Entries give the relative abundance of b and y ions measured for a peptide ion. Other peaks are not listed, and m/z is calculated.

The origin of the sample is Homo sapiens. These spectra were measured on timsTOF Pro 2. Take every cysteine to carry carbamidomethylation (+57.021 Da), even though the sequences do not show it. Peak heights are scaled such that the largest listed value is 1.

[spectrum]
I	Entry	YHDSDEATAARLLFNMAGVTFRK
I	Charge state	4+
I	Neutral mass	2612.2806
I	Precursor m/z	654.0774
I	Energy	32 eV
1217.518 (0.02) [b11] 1170.609 (0.09) [y10] 1023.540 (0.09) [y9] 998.543 (0.17) [y18^2] 982.452 (0.28) [b18^2] 953.941 (0.10) [b17^2] 934.022 (0.18) [y17^2] 919.343 (0.14) [b8]
918.423 (0.21) [b16^2] 909.497 (0.21) [y8] 852.902 (0.39) [b15^2] 847.980 (0.20) [y15^2] 795.881 (0.20) [b14^2] 778.457 (0.30) [y7] 747.258 (0.19) [b6] 722.347 (0.29) [b13^2]
707.420 (1.00) [y6] 665.805 (0.40) [b12^2] 650.398 (0.27) [y5] 642.350 (0.27) [y11^2] 618.215 (0.25) [b5] 609.263 (0.30) [b11^2] 551.330 (0.53) [y4] 531.212 (0.27) [b10^2]
512.274 (0.29) [y9^2] 460.175 (0.39) [b8^2] 455.252 (0.22) [y8^2] 450.282 (0.22) [y3] 416.156 (0.21) [b3] 389.732 (0.38) [y7^2] 301.130 (0.34) [b2]

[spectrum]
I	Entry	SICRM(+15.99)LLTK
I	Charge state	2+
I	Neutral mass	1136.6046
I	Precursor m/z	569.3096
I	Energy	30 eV
991.506 (0.33) [b8] 890.459 (0.76) [b7] 777.375 (0.41) [b6] 664.291 (0.70) [b5] 517.255 (0.86) [b4] 474.329 (0.88) [y4] 361.245 (0.33) [y3] 248.160 (1.00) [y2]

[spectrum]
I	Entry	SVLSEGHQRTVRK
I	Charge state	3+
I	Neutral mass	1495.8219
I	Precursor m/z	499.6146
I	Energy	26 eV
655.868 (1.00) [y11^2] 599.326 (0.63) [y10^2] 573.288 (0.26) [b6] 555.810 (0.25) [y9^2] 491.289 (0.33) [y8^2] 462.778 (0.21) [y7^2] 300.192 (0.21) [b3]